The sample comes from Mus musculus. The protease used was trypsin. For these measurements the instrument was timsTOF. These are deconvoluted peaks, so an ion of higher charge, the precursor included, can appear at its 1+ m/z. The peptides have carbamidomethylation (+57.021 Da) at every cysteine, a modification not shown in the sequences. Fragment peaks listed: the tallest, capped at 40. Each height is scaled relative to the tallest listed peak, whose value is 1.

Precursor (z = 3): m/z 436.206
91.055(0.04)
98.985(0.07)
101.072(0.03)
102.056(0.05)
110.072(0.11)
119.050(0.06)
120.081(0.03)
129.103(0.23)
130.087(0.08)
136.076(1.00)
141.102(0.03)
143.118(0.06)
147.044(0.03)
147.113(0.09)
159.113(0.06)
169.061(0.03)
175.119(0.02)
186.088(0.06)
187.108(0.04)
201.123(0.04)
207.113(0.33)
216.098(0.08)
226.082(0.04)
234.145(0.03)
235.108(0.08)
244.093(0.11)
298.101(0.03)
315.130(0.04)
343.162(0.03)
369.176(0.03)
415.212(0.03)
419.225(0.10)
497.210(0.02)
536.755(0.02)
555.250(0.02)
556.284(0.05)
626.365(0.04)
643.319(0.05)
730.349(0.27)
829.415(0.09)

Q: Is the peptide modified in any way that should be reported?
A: No.

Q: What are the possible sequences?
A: YANEVSSHGGASK
Conf.: 0.99
Also possible: nothing close

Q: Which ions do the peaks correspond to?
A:
102.056 Imm-E
110.072 Imm-H
129.103 y1-H2O
130.087 y1-NH3
136.076 Imm-Y
147.113 y1
159.113 VS-CO internal
186.088 AN internal
187.108 VS internal
207.113 a2
216.098 GAS internal
226.082 NE-H2O internal
234.145 y2
235.108 b2
244.093 NE internal
315.130 ANE internal
343.162 NEV internal
415.212 y9++
419.225 y5
536.755 y11++
556.284 y6
643.319 y7
730.349 y8
829.415 y9

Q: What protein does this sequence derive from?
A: Signal recognition particle subunit SRP68 (Srp68, Q8BMA6), residues 491 to 503.

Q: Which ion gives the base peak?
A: The signal at m/z 136.076 is annotated Imm-Y: the immonium ion of tyrosine.

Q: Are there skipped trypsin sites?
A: None.

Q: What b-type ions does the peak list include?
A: b2.